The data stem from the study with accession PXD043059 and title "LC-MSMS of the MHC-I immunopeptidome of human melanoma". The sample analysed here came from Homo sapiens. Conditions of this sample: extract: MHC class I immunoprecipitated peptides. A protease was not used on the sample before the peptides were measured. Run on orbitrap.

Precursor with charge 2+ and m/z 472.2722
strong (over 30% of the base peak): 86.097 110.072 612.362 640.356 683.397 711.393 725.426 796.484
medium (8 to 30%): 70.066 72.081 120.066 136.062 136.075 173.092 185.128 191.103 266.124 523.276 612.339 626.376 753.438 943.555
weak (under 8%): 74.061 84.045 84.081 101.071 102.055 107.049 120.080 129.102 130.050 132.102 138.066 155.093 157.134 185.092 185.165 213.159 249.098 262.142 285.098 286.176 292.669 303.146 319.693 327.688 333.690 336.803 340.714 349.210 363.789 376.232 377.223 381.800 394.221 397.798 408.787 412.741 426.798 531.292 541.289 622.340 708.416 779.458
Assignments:
120.066: y_1
191.103: y_2
266.124: b_2
394.221: b_3
541.289: b_4
640.356: b_5
753.438: b_6
377.223: b_6++
412.741: b_7++
102.055: y_1-H2O
173.092: y_2-H2O
286.176: y_3-H2O
249.098: b_2-NH3
523.276: b_4-H2O
262.142: b_4-H2O++
622.340: b_5-H2O
612.362: a_5
72.081: Imm-V
74.061: Imm-T
84.045: Imm-Q-NH3
84.081: Imm-K-NH3
86.097: Imm-L/I
101.071: Imm-Q
110.072: Imm-H
120.080: Imm-F
Candidates:
- HQKFVIAT (very high, 99%)
Bond coverage: 6 of 7
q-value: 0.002
From protein: Large ribosomal subunit protein eL6 (RPL6, Q02878)
Protein positions: 190-197
Organism: Homo sapiens
Observed mass: 942.530 Da
Stretches of unproven order: H1-Q2